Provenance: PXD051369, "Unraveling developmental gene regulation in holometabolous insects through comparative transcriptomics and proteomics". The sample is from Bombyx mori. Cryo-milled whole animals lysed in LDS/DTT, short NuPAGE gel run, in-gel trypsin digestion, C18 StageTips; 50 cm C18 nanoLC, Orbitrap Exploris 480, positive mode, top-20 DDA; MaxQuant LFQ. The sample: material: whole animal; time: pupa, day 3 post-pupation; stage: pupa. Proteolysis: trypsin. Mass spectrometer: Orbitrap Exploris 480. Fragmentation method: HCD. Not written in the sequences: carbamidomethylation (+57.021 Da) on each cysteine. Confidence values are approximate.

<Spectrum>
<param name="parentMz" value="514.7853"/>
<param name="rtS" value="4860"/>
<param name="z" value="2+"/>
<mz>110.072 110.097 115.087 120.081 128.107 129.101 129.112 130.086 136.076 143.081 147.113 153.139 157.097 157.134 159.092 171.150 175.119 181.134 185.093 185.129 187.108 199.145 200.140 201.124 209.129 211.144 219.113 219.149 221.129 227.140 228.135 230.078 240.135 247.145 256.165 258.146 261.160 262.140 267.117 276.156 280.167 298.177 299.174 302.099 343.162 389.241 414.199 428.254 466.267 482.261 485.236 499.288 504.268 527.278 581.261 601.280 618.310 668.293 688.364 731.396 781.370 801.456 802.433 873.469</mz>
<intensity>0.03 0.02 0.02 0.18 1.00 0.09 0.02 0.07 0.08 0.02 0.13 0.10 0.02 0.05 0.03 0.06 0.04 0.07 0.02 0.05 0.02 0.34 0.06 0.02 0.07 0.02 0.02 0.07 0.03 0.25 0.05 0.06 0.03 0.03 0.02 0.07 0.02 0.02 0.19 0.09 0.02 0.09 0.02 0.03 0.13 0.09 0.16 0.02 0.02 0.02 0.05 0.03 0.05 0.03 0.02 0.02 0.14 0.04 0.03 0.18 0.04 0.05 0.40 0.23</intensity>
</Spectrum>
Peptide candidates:
1) [+42.0106]-LAALNDIEK (prob. 80%)
2) something unlisted (prob. 20%)
Peak assignments:
y1: 147.113
y2: 276.156
y3: 389.241
y4: 504.268
y5: 618.310
y6: 731.396
y7: 802.433
y8: 873.469
b2: 227.140
b3: 298.177
y1-H2O: 129.101
y1-NH3: 130.086
y2-H2O: 258.146
y5-NH3: 601.280
b2-H2O: 209.129
b3-H2O: 280.167
a1: 128.107
a2: 199.145
int AA-CO: 115.087
int AA: 143.081
int AL-CO: 157.134
int AL: 185.129
int LN-CO: 200.140
int LN: 228.135
int ND: 230.078
int AAL: 256.165
int ALN: 299.174
int LND: 343.162
int ALND: 414.199
a1 isotope: 129.112